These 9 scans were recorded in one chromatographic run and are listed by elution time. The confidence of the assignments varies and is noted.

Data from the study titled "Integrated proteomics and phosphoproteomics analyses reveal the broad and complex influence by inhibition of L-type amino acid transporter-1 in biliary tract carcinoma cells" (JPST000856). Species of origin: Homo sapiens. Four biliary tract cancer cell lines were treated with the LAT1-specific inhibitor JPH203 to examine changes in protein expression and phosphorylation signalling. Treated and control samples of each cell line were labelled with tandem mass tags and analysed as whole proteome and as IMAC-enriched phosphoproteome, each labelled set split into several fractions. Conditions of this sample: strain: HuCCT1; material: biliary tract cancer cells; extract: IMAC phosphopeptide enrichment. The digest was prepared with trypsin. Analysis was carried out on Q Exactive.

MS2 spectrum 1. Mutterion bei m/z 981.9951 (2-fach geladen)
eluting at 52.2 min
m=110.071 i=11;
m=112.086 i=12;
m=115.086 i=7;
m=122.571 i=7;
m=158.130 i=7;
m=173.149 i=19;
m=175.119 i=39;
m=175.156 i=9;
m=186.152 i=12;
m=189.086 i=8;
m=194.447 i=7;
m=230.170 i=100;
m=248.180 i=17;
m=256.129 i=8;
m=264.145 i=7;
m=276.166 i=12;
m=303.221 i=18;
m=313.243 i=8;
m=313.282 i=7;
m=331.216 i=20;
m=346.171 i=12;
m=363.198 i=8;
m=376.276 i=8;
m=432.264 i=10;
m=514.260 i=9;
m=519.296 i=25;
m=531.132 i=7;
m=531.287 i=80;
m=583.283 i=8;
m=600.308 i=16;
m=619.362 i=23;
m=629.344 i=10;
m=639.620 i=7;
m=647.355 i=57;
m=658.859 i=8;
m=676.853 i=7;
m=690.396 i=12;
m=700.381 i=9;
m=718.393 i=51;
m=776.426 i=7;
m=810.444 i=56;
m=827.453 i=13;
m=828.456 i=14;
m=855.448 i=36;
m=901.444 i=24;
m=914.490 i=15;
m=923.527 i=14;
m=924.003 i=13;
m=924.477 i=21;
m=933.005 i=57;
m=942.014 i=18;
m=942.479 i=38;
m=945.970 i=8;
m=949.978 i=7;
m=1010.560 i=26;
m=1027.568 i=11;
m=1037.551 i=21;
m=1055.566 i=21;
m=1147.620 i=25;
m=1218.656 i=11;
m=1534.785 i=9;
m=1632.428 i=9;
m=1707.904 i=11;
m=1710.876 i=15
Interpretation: [+229.1629]-TTSQAHSLPLS[+79.9663]PASTR (prob. 99%)
Explained intensity: 77% | Protein's organism: Homo sapiens | Precursor neutral mass: 1961.976 Da
Fragment annotation: 110.071 -> immonium H, 112.086 -> immonium R-NH3, 175.119 -> y1+, 189.086 -> internal-TS, 230.170 -> whole tag, 256.129 -> internal-PAS, 276.166 -> y2+, 303.221 -> a1+, 331.216 -> b1+, 346.171 -> y3-NH3+, 363.198 -> y3+, 432.264 -> b2+, 514.260 -> y5-NH3+, 519.296 -> b3+, 531.287 -> y5+, 600.308 -> y6-H3PO4+, 619.362 -> a4+, 629.344 -> b4-H2O+, 647.355 -> b4+, 690.396 -> a5+, 700.381 -> b5-H2O+, 718.393 -> b5+, 810.444 -> y8-H3PO4+, 827.453 -> a6+, 855.448 -> b6+, 914.490 -> a7+, 923.527 -> y9-H3PO4+, 924.477 -> b7-H2O+, 933.005 -> precursor-H3PO4++, 942.479 -> b7+, 1010.560 -> y10-H3PO4+, 1027.568 -> a8+, 1037.551 -> b8-H2O+, 1055.566 -> b8+, 1147.620 -> y11-H3PO4+, 1218.656 -> y12-H3PO4+, 1534.785 -> y15-H3PO4+

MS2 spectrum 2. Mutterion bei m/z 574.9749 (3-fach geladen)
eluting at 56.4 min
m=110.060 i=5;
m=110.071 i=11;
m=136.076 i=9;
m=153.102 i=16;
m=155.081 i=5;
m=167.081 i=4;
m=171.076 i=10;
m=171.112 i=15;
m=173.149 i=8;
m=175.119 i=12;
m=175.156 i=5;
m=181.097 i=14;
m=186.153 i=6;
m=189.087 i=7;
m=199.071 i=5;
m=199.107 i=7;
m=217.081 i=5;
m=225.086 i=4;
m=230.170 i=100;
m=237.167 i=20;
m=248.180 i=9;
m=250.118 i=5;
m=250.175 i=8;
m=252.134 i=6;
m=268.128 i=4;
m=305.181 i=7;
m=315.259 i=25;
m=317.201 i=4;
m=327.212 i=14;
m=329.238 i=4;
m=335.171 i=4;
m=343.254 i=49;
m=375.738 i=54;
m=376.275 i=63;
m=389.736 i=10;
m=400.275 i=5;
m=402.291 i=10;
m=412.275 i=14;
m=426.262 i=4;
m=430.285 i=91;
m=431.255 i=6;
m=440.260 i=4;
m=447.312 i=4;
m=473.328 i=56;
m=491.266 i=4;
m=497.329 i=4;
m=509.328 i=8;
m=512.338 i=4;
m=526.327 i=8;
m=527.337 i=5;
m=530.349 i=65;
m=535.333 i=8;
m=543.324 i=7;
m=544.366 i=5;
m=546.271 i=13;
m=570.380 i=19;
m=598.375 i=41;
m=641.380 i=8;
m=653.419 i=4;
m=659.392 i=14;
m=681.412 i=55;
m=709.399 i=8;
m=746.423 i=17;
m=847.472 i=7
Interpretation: [+229.1629]-LSPAT[+79.9663]PTSEGPK[+229.1629] (prob. 99%)
Explained intensity: 72% | Protein's organism: Homo sapiens | Precursor neutral mass: 1721.903 Da
Fragment annotation: 155.081 -> internal-GP, 171.076 -> internal-TS-H2O, 171.112 -> internal-PT-CO, 181.097 -> internal-PT-H2O, 189.087 -> internal-TS, 199.071 -> internal-SE-H2O, 199.107 -> internal-PT, 217.081 -> internal-SE, 230.170 -> whole tag, 237.167 -> y2++, 315.259 -> a1+, 343.254 -> b1+, 376.275 -> y1+, 402.291 -> a2+, 412.275 -> b2-H2O+, 430.285 -> b2+, 473.328 -> y2+, 509.328 -> b3-H2O+, 512.338 -> y3-H2O+, 527.337 -> b3+, 530.349 -> y3+, 570.380 -> a4+, 598.375 -> b4+, 641.380 -> y4-H2O+, 659.392 -> y4+, 681.412 -> b5-H3PO4+, 746.423 -> y5+, 847.472 -> y6+

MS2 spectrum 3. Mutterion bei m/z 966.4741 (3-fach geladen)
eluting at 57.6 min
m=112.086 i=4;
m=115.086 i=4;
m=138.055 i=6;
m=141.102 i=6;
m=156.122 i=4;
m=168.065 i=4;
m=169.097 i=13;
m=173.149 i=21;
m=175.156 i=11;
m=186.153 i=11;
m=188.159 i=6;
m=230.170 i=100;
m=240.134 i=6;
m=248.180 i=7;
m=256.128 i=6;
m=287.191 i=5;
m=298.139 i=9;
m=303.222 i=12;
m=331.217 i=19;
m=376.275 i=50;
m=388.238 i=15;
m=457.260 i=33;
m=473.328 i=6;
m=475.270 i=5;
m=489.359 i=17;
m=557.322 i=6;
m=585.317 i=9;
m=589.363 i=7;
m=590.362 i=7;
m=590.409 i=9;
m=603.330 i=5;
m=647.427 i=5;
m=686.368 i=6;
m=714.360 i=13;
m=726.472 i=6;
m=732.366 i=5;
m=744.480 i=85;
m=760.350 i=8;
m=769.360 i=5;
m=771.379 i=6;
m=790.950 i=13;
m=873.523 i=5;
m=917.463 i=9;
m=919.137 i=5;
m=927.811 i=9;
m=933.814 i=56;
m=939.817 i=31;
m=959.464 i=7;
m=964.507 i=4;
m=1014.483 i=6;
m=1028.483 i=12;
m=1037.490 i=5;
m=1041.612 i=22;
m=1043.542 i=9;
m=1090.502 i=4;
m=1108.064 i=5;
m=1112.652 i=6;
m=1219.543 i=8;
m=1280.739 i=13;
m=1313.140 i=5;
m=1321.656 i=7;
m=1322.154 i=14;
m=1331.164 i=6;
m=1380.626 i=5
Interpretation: [+229.1629]-TGS[+79.9663]QEGTSMEGSRPAAPAEPGTLK[+229.1629] (prob. 50%); else [+229.1629]-TGSQEGT[+79.9663]SMEGSRPAAPAEPGTLK[+229.1629] (prob. 40%); else [+229.1629]-TGSQEGTS[+79.9663]MEGSRPAAPAEPGTLK[+229.1629] (prob. 5%)
Same sequence; the site is what is uncertain.
Protein's organism: Homo sapiens | Precursor neutral mass: 2896.400 Da
Fragment annotation, assuming the first: 112.086 -> immonium R-NH3, 141.102 -> internal-PA-CO, 169.097 -> internal-PA, 230.170 -> whole tag, 240.134 -> internal-PAA, 256.128 -> internal-PGT, 287.191 -> y3-NH3++, 298.139 -> internal-PAE, 303.222 -> a1+, 331.217 -> b1+, 376.275 -> y1+, 388.238 -> b2+, 457.260 -> b3-H3PO4+, 489.359 -> y2+, 585.317 -> b4-H3PO4+, 590.409 -> y3+, 647.427 -> y4+, 714.360 -> b5-H3PO4+, 726.472 -> y5-H2O+, 744.480 -> y5+, 760.350 -> b13-H3PO4++, 771.379 -> b6-H3PO4+, 790.950 -> y14++, 873.523 -> y6+, 933.814 -> precursor-H3PO4+++, 959.464 -> b8-H3PO4+, 964.507 -> y17++, 1028.483 -> b19-H3PO4++, 1041.612 -> y8+, 1043.542 -> y19++, 1090.502 -> b9-H3PO4+, 1108.064 -> y20++, 1112.652 -> y9+, 1219.543 -> b10-H3PO4+, 1280.739 -> y11+

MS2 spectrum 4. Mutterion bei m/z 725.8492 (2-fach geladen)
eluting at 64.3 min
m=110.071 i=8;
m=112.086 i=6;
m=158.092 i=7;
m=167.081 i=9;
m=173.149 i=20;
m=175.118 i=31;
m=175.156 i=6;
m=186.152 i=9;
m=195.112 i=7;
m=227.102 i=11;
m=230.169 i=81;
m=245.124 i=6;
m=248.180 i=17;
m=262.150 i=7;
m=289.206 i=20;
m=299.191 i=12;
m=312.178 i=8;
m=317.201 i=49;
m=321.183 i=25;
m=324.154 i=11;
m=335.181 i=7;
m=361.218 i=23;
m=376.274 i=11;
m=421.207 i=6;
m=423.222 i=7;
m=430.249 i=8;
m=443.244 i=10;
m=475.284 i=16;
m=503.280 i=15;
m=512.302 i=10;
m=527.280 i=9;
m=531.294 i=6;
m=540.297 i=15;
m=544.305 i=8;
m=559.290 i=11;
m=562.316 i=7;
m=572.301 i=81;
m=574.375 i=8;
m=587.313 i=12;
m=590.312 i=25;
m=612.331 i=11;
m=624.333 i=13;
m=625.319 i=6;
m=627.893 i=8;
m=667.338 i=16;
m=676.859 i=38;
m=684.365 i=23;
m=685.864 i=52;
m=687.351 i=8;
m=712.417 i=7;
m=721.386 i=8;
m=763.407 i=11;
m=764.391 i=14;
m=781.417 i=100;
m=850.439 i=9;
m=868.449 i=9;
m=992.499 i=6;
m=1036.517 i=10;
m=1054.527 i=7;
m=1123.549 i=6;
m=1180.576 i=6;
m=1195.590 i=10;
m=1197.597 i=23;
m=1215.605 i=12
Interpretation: [+229.1629]-SWS[+79.9663]PPPEVSR (prob. 99%)
Explained intensity: 59% | Protein's organism: Homo sapiens | Precursor neutral mass: 1449.684 Da
Fragment annotation: 112.086 -> immonium R-NH3, 158.092 -> y1-NH3+, 175.118 -> y1+, 195.112 -> internal-PP, 227.102 -> internal-PE, 230.169 -> whole tag, 245.124 -> y2-NH3+, 262.150 -> y2+, 289.206 -> a1+, 317.201 -> b1+, 324.154 -> internal-PPE, 361.218 -> y3+, 421.207 -> internal-PPPE, 423.222 -> internal-PPEV, 475.284 -> a2+, 503.280 -> b2+, 572.301 -> b3-H3PO4+, 587.313 -> y5+, 667.338 -> y6-NH3+, 676.859 -> precursor-H3PO4++, 684.365 -> y6+, 763.407 -> y7-H2O+, 764.391 -> y7-NH3+, 781.417 -> y7+, 850.439 -> y8-H3PO4+, 992.499 -> b7-H3PO4+, 1036.517 -> y9-H3PO4+

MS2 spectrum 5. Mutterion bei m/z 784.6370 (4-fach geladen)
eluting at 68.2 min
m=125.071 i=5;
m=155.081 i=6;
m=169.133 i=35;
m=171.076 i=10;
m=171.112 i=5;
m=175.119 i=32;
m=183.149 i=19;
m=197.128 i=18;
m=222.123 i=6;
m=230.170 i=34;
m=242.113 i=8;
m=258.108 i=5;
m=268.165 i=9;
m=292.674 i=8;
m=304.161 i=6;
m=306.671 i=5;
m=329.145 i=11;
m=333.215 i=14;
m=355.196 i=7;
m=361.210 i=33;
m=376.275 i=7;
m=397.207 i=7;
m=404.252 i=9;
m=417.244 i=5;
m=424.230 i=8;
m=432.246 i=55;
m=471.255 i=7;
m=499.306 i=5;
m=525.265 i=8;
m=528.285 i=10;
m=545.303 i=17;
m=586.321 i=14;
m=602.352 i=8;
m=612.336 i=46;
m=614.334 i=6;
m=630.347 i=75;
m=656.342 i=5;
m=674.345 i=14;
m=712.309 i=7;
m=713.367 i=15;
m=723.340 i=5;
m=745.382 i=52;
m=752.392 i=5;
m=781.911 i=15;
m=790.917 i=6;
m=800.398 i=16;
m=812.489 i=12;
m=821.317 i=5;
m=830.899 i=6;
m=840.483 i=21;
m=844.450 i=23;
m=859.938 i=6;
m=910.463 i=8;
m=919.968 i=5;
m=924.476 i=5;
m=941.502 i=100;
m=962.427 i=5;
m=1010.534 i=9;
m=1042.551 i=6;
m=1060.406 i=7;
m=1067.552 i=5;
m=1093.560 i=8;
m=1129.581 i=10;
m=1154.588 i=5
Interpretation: [+229.1629]-MAPTPIPTRS[+79.9663]PSDSSTASTPVAEQIER (prob. 65%); else [+229.1629]-MAPTPIPT[+79.9663]RSPSDSSTASTPVAEQIER (prob. 15%); else [+229.1629]-MAPTPIPTRSPS[+79.9663]DSSTASTPVAEQIER (prob. 10%)
Same sequence; the site is what is uncertain.
Protein's organism: Homo sapiens | Precursor neutral mass: 3134.519 Da
Fragment annotation, assuming the first: 169.133 -> internal-PV-CO, 171.112 -> internal-VA, 175.119 -> y1+, 197.128 -> internal-PV, 230.170 -> whole tag, 258.108 -> internal-EQ, 268.165 -> internal-PVA, 304.161 -> y2+, 329.145 -> internal-AEQ, 333.215 -> a1+, 361.210 -> b1+, 397.207 -> internal-PVAE, 404.252 -> a2+, 417.244 -> y3+, 432.246 -> b2+, 471.255 -> y8++, 525.265 -> internal-PVAEQ, 545.303 -> y4+, 602.352 -> a4+, 612.336 -> b4-H2O+, 630.347 -> b4+, 674.345 -> y5+, 745.382 -> y6+, 781.911 -> b13-H3PO4++, 812.489 -> a6+, 830.899 -> b13++, 840.483 -> b6+, 844.450 -> y7+, 924.476 -> y8-NH3+, 941.502 -> y8+, 1042.551 -> y9+, 1129.581 -> y10+

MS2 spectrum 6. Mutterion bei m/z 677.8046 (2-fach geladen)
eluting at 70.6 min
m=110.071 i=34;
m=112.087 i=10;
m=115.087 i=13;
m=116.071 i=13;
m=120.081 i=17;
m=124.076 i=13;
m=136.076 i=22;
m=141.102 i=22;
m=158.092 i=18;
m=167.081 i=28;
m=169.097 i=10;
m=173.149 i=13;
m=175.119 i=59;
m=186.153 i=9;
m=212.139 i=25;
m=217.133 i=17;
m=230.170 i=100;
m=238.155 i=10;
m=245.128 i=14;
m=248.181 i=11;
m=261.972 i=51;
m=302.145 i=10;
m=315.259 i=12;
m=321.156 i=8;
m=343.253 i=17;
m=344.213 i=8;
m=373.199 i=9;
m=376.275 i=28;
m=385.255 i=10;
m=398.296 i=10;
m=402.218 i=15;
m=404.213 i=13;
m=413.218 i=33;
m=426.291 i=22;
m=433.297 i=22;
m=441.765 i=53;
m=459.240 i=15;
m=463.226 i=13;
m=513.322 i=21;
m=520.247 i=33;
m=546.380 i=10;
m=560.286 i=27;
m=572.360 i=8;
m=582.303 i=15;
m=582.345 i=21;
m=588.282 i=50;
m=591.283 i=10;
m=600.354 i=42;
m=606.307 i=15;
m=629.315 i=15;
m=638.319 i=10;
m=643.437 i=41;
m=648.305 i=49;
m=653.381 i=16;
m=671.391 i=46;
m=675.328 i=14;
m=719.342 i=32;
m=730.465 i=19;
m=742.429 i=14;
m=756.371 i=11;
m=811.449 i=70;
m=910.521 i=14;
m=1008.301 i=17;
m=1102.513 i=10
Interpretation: [+229.1629]-GGFDS[+79.9663]PFYR (prob. 90%)
Explained intensity: 20% | Protein's organism: Homo sapiens | Precursor neutral mass: 1353.595 Da
Fragment annotation: 112.087 -> immonium R-NH3, 120.081 -> immonium F, 136.076 -> immonium Y, 158.092 -> y1-NH3+, 175.119 -> y1+, 230.170 -> whole tag, 321.156 -> y2-NH3+, 344.213 -> b2+, 582.303 -> y4+, 606.307 -> b4+, 675.328 -> b5-H3PO4+

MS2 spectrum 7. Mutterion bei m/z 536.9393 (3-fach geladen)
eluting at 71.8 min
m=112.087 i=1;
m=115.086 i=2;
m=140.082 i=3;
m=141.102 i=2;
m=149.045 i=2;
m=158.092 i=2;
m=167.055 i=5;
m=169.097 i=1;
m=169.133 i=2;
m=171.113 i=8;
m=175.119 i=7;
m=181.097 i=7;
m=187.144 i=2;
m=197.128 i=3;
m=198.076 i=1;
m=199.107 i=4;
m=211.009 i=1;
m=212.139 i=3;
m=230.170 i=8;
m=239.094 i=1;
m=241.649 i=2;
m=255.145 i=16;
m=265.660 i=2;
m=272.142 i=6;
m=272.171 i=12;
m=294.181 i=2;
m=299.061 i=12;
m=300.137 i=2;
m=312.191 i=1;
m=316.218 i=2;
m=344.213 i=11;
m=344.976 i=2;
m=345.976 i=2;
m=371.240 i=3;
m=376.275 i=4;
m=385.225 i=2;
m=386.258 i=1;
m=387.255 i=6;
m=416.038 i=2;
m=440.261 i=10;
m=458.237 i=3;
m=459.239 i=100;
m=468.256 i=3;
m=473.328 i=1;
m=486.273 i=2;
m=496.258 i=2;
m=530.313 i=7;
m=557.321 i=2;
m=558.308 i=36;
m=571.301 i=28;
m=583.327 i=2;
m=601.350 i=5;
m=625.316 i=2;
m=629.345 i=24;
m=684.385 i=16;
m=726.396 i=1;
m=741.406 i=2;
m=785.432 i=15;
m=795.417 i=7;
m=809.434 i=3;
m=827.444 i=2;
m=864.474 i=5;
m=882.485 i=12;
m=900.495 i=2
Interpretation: [+229.1629]-NDVAPTLMS[+79.9663]VPR (prob. 99%)
Explained intensity: 79% | Protein's organism: Homo sapiens | Precursor neutral mass: 1607.796 Da
Fragment annotation: 112.087 -> immonium R-NH3, 141.102 -> internal-AP-CO, 158.092 -> y1-NH3+, 169.097 -> internal-AP, 169.133 -> internal-VP-CO, 171.113 -> internal-VA, 175.119 -> y1+, 181.097 -> internal-PT-H2O, 197.128 -> internal-VP, 199.107 -> internal-PT, 230.170 -> whole tag, 255.145 -> y2-NH3+, 272.171 -> y2+, 294.181 -> internal-PTL-H2O, 312.191 -> internal-PTL, 316.218 -> a1+, 344.213 -> b1+, 371.240 -> y3+, 440.261 -> y4-H3PO4+, 459.239 -> b2+, 530.313 -> a3+, 558.308 -> b3+, 571.301 -> y5-H3PO4+, 601.350 -> a4+, 629.345 -> b4+, 684.385 -> y6-H3PO4+, 726.396 -> b5+, 785.432 -> y7-H3PO4+, 809.434 -> b6-H2O+, 827.444 -> b6+, 882.485 -> y8-H3PO4+

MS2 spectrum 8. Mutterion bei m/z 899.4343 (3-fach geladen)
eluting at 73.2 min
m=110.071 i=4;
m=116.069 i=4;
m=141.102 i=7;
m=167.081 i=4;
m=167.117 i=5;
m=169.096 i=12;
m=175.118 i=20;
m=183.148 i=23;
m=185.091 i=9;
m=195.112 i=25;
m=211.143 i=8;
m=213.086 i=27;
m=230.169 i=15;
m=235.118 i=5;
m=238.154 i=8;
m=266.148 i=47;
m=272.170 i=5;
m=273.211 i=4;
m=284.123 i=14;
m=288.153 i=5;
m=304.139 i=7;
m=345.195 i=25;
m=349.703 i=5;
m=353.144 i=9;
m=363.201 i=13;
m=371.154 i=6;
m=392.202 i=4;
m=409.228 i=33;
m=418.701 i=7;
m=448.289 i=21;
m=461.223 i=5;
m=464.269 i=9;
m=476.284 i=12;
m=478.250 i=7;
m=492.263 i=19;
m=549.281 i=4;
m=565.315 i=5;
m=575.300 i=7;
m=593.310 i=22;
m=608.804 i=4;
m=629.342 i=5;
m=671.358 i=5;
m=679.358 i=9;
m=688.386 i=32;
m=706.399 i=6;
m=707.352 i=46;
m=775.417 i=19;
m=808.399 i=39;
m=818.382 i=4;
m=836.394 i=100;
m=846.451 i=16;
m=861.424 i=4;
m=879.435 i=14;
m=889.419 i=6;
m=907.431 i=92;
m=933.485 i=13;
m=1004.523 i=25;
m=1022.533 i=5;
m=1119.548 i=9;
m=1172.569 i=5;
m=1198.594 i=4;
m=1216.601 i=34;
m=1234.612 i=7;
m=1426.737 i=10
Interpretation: [+229.1629]-DFTNEAPPAPLPDASASPLS[+79.9663]PHR (prob. 95%)
Explained intensity: 88% | Protein's organism: Homo sapiens | Precursor neutral mass: 2695.281 Da
Fragment annotation: 110.071 -> immonium H, 141.102 -> internal-AP-CO, 167.081 -> internal-SP-H2O, 167.117 -> internal-PP-CO, 169.096 -> internal-AP, 175.118 -> y1+, 183.148 -> internal-PL-CO, 185.091 -> internal-SP, 195.112 -> internal-PP, 211.143 -> internal-PL, 213.086 -> internal-PD, 230.169 -> whole tag, 235.118 -> internal-PH, 266.148 -> internal-APP, 284.123 -> internal-PDA, 345.195 -> b1+, 363.201 -> internal-PPAP, 371.154 -> internal-PDAS, 392.202 -> y3-NH3+, 409.228 -> y3+, 464.269 -> a2+, 476.284 -> internal-PPAPL, 478.250 -> y4-H3PO4+, 492.263 -> b2+, 565.315 -> a3+, 575.300 -> b3-H2O+, 593.310 -> b3+, 608.804 -> y12-H3PO4++, 679.358 -> a4+, 688.386 -> y6-H3PO4+, 707.352 -> b4+, 775.417 -> y7-H3PO4+, 808.399 -> a5+, 818.382 -> b5-H2O+, 836.394 -> b5+, 846.451 -> y8-H3PO4+, 879.435 -> a6+, 889.419 -> b6-H2O+, 907.431 -> b6+, 933.485 -> y9-H3PO4+, 1004.523 -> y10-H3PO4+, 1119.548 -> y11-H3PO4+, 1172.569 -> b9+, 1216.601 -> y12-H3PO4+, 1426.737 -> y14-H3PO4+

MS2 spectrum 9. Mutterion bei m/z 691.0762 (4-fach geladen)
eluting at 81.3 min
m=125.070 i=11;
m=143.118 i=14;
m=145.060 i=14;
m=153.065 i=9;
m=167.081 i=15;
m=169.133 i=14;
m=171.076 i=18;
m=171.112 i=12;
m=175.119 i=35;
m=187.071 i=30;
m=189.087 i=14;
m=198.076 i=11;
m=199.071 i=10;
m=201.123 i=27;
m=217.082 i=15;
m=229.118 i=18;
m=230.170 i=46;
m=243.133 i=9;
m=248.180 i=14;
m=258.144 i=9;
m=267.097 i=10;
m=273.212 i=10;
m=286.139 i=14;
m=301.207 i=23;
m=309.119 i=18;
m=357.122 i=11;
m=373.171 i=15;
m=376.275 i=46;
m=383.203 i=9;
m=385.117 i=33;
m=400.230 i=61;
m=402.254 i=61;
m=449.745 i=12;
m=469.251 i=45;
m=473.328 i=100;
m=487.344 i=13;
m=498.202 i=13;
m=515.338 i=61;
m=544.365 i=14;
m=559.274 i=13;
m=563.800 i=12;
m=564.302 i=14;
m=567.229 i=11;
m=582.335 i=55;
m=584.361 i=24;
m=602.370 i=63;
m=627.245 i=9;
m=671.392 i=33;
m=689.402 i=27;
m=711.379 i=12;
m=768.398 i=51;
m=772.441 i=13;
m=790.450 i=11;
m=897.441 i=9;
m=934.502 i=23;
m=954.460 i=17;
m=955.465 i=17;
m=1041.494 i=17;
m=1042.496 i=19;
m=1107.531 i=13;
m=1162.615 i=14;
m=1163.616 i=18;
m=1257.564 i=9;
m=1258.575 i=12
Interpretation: [+229.1629]-ATLSSTSGLDLMSESGEGEIS[+79.9663]PQR (prob. 99%)
Explained intensity: 73% | Protein's organism: Homo sapiens | Precursor neutral mass: 2760.276 Da
Fragment annotation: 143.118 -> internal-GL-CO, 145.060 -> internal-SG, 171.076 -> internal-ST-H2O, 171.112 -> internal-GL, 175.119 -> y1+, 187.071 -> internal-GE, 189.087 -> internal-ST, 199.071 -> internal-SE-H2O, 201.123 -> internal-LS, 217.082 -> internal-SE, 229.118 -> internal-LD, 230.170 -> whole tag, 243.133 -> internal-EI, 258.144 -> internal-SGL, 273.212 -> a1+, 286.139 -> internal-GLD, 301.207 -> b1+, 373.171 -> internal-SGLD, 383.203 -> y3-NH3+, 400.230 -> y3+, 402.254 -> b2+, 469.251 -> y4-H3PO4+, 487.344 -> a3+, 515.338 -> b3+, 567.229 -> y4+, 582.335 -> y5-H3PO4+, 584.361 -> b4-H2O+, 602.370 -> b4+, 671.392 -> b5-H2O+, 689.402 -> b5+, 711.379 -> y6-H3PO4+, 768.398 -> y7-H3PO4+, 772.441 -> b6-H2O+, 790.450 -> b6+, 897.441 -> y8-H3PO4+, 934.502 -> b8+, 954.460 -> y9-H3PO4+, 955.465 -> y9-H3PO4+ isotope, 1041.494 -> y10-H3PO4+, 1042.496 -> y10-H3PO4+ isotope, 1162.615 -> b10+, 1163.616 -> b10+ isotope, 1257.564 -> y12-H3PO4+, 1258.575 -> y12-H3PO4+ isotope